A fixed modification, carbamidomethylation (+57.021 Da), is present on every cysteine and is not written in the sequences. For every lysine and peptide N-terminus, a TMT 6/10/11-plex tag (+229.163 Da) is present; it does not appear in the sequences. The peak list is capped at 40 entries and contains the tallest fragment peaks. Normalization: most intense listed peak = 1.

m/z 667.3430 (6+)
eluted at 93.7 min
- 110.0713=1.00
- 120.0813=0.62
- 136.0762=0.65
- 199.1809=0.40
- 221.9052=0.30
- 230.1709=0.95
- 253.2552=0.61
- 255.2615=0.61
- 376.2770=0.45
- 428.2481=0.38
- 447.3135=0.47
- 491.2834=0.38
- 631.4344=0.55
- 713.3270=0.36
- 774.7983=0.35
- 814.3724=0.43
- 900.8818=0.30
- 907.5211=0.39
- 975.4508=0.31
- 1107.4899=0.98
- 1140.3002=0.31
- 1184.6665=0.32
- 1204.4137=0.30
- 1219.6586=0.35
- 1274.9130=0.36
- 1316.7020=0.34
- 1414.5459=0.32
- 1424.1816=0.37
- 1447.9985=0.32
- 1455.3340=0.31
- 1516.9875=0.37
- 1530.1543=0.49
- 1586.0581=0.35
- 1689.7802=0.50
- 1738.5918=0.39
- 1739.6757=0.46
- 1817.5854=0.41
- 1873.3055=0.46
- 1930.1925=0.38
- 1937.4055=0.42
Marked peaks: 376.2770 is y1, 447.3135 is y2, 631.4344 is y4, 713.3270 is b4, 814.3724 is b5, 110.0713 is Imm-H, 120.0813 is Imm-F, 136.0762 is Imm-Y, 230.1709 is whole tag
Hits:
#1 GHCETPSSSEPVKPGGGCYFAPNEQHVALAK 0.60
#2 other 0.40
Measured neutral mass: 3998.014 Da

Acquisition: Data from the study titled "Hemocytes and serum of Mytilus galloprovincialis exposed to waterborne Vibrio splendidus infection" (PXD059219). The sample under study is from Mytilus galloprovincialis. Cleavage enzyme: trypsin. Data acquired on LTQ Orbitrap Elite.